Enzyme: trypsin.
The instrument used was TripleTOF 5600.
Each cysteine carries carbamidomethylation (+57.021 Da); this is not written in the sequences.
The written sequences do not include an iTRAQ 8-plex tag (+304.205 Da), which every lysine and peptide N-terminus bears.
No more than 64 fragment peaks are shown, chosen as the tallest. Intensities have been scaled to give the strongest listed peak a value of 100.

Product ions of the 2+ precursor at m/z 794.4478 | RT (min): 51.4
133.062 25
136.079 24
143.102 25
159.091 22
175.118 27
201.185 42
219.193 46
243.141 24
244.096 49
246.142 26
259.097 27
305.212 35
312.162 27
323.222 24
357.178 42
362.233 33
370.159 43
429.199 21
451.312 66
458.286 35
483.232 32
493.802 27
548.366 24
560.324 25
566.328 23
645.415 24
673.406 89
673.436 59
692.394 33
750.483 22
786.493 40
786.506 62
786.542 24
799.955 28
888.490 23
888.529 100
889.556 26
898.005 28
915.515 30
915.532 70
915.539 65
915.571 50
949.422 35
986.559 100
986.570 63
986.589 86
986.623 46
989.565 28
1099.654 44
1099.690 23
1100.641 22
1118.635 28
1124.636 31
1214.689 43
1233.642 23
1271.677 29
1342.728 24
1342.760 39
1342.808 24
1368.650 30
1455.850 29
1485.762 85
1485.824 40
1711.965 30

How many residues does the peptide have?
The peptide is 12 residues long.

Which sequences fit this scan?
GPTLLEALDQIN
Match confidence: 99%
Close rivals: none

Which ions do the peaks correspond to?
133.062 is y1, 246.142 is y2, 362.233 is b1, 560.324 is b3, 673.406 is b4, 786.506 is b5, 915.539 is b6, 986.589 is b7, 1099.654 is b8, 1214.689 is b9, 1342.760 is b10, 1455.850 is b11, 357.178 is y3-NH3, 429.199 is EALD internal, 305.212 is whole tag

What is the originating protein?
Elongation factor 1-alpha (Ahy_A09g041498, A0A445BD10), residues 222 to 233; number of other genes with the same peptide: 4.

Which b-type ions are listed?
b1, b3, b4, b5, b6, b7, b8, b9, b10 and b11.

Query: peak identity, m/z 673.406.
The peak at m/z 673.406 is b4: the first 4 residues (GPTL), charge 1+.

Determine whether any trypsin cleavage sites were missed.
No missed sites.